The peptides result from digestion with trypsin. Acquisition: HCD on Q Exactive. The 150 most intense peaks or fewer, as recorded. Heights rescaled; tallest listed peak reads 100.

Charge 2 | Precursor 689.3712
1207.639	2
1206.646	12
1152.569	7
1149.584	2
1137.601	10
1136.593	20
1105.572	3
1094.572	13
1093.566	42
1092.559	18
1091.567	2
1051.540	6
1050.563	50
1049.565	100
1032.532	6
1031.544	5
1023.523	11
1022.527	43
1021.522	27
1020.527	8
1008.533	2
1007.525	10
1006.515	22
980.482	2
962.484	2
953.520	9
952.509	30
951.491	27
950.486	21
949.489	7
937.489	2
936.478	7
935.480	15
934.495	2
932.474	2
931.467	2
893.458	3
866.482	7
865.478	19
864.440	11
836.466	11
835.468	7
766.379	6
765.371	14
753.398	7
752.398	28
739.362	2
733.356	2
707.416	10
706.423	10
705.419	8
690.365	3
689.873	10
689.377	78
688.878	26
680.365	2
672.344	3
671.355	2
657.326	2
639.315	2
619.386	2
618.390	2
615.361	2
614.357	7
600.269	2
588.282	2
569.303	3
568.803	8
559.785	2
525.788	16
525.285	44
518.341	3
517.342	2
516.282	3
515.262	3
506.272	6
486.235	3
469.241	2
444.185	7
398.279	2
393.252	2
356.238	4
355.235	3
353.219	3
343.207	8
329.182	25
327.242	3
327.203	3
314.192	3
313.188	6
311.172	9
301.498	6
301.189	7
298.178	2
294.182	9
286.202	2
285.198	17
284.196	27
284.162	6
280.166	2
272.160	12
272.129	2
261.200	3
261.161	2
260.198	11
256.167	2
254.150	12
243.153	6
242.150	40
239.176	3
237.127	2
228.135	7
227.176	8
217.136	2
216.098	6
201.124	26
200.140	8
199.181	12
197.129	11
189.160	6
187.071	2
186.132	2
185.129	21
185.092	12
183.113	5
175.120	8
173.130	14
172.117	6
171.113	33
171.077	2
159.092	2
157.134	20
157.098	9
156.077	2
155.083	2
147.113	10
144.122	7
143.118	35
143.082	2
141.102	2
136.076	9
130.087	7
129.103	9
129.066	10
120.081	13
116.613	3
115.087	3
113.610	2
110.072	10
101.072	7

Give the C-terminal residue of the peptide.
K = lysine.

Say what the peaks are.
a2 = 101.072; imm F = 120.081; b2 = 129.066; y1-H2O = 129.103; y1-NH3 = 130.087; y1 = 147.113; b3 = 242.150; b3 13C = 243.153; internal ALS-H2O = 254.150; internal ALS = 272.160; internal LSP-H2O = 280.166; y2 = 294.182; internal LSP = 298.178; a4 = 301.189; b4-H2O = 311.172; b4 = 329.182; y3 = 393.252; internal PSLGN = 469.241; y10-H2O²⁺ = 516.282; y10²⁺ = 525.285; y10²⁺ 13C = 525.788; y11²⁺ = 568.803; y11²⁺ 13C = 569.303; p-H2O²⁺ = 680.365; p²⁺ = 689.377; p²⁺ 13C = 689.873; y7 = 752.398; y7 13C = 753.398; y8 = 865.478; y8 13C = 866.482; y9-H2O = 934.495; y9-NH3 = 935.480; y9-NH3 13C = 936.478; y9-NH3 13C2 = 937.489; y9 = 952.509; y9 13C = 953.520; y10-H2O = 1031.544; y10-NH3 = 1032.532; y10 = 1049.565; y10 13C = 1050.563; y11 = 1136.593; y11 13C = 1137.601

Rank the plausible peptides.
GALSPSLGNTSVFK
Probability correct: 0.99
Alternative assignments: none

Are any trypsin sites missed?
None present.